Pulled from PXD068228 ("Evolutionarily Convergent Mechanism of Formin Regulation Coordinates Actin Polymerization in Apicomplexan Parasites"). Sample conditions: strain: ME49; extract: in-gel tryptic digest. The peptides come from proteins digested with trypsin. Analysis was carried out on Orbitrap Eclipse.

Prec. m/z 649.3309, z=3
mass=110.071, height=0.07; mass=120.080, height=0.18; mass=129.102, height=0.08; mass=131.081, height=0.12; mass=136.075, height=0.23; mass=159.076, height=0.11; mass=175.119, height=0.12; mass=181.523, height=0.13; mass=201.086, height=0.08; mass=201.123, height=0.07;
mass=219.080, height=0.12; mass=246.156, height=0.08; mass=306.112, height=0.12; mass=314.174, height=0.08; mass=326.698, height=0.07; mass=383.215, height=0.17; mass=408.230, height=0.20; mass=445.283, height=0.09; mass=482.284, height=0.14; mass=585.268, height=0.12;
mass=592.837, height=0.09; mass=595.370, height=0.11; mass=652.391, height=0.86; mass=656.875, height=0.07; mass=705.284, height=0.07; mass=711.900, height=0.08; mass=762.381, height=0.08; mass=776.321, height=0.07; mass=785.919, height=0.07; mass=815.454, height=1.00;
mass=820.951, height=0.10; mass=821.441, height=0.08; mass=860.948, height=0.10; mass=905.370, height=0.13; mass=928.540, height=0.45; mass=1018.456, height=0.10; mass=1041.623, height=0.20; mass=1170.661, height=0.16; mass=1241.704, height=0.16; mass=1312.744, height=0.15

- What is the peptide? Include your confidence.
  {"SAM[+15.9949]AEQAAELLYGLVHAR": "99%"}

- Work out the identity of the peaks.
  110.071 = Imm-H | 131.081 = a2 | 136.075 = Imm-Y | 159.076 = b2 | 175.119 = y1 | 201.086 = int. AE | 219.080 = int. AM[+15.9949] | 246.156 = y2 | 306.112 = b3 | 314.174 = int. AEL | 326.698 = y6 2+ | 383.215 = y3 | 408.230 = y7 2+ | 482.284 = y4 | 595.370 = y5 | 652.391 = y6 | 656.875 = y12 2+ | 705.284 = b7 | 711.900 = y13-H2O 2+ | 776.321 = b8 | 815.454 = y7 | 820.951 = y15 2+ | 905.370 = b9 | 928.540 = y8 | 1018.456 = b10 | 1041.623 = y9 | 1170.661 = y10 | 1241.704 = y11 | 1312.744 = y12

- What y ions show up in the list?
  y1, y2, y3, y4, y5, y6, y7, y8, y9, y10, y11, y12 and y15.

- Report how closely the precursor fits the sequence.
  Compared with the calculated m/z (649.3315), the error amounts to -1.0 ppm.

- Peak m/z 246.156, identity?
  The ion y2 accounts for m/z 246.156: the last 2 residues (AR), charge 1+.